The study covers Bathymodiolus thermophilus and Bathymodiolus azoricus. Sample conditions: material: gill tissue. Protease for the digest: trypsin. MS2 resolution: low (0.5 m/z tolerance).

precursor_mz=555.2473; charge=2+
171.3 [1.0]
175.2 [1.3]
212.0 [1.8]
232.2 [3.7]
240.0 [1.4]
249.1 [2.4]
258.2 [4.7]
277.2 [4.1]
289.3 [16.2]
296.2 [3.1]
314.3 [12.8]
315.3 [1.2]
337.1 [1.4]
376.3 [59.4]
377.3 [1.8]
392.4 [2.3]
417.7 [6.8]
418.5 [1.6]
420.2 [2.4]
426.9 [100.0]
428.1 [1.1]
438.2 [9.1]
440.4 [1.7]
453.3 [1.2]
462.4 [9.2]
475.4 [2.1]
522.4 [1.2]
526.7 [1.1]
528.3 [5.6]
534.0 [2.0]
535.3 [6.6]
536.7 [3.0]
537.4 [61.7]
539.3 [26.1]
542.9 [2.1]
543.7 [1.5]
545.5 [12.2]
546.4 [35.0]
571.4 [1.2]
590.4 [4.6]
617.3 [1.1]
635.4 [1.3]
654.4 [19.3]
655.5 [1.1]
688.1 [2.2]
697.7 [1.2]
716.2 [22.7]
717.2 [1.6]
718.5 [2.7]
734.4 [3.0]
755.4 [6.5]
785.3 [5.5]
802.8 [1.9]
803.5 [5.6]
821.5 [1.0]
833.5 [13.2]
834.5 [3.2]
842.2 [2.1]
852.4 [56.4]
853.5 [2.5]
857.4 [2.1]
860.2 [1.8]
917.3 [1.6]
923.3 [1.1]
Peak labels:
  376.3 y3
  546.4 prec-H2O++
  289.3 y2
  833.5 y7
  803.5 b7-H2O
  590.4 y5
  277.2 b2
  834.5 y7 isotope
  734.4 b6
  718.5 y6
  475.4 y4
  377.3 y3 isotope
Match: FEDQDVSNR [99%]
PTMs: none
Molecular formula: C45H68N14O19
Theoretical neutral mass: 1108.4785 Da
Mass error: +1.4 ppm
Share of listed intensity explained: 26%
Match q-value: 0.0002
Neutral mass: 1108.480 Da
Stretches of unproven order: F1-E2, N8-R9